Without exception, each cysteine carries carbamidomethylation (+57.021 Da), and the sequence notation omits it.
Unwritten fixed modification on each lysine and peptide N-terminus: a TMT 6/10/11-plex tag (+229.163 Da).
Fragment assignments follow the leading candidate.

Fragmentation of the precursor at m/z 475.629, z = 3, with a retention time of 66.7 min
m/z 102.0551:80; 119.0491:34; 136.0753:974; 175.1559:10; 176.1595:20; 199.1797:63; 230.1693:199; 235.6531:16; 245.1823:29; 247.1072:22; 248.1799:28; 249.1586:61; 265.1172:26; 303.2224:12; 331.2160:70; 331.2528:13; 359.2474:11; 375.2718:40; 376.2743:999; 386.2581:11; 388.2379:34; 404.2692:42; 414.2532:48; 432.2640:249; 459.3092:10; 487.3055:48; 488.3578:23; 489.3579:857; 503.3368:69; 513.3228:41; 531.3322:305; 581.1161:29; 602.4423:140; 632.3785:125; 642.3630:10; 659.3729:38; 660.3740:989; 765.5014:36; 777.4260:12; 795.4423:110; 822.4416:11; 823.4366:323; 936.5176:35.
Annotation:
| m/z | ion |
|---|---|
| 376.2743 | y1 +K |
| 489.3579 | y2 +I |
| 245.1823 | y2++ |
| 602.4423 | y3 +L |
| 765.5014 | y4 +Y |
| 331.2160 | b1 +T |
| 432.2640 | b2 +T |
| 531.3322 | b3 +V |
| 660.3740 | b4 +E |
| 823.4366 | b5 +Y |
| 936.5176 | b6 +L |
| 359.2474 | y1-NH3 |
| 414.2532 | b2-H2O |
| 513.3228 | b3-H2O |
| 642.3630 | b4-H2O |
| 303.2224 | a1 |
| 404.2692 | a2 |
| 503.3368 | a3 |
| 632.3785 | a4 |
| 795.4423 | a5 |
| 102.0551 | E immonium |
| 136.0753 | Y immonium |
| 230.1693 | cleaved tag |
Putative peptide: TTVEYLIK (prob. 0.99)
Mods: only the fixed ones
Elemental formula: C61[13C]8H115N11[15N]2O18
Intensity explained: 91%
Backbone bonds with an ion: 7 of 7
From protein: Acetyl-CoA carboxylase 1 (Acaca, Q5SWU9)
Precursor neutral mass: 1423.865 Da

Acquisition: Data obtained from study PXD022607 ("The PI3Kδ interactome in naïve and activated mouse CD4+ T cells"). The biological source of the sample is Mus musculus. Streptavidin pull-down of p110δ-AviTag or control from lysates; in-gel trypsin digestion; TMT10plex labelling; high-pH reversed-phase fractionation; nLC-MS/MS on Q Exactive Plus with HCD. Sample details: material: CD4+ T cell blasts; extract: streptavidin affinity purification; mixed: p110δ-AviTag vs control pull-down, unstimulated vs TCR-stimulated. Digestion of the proteins employed trypsin. The measurements used Q Exactive Plus as the mass spectrometer and HCD for fragmentation.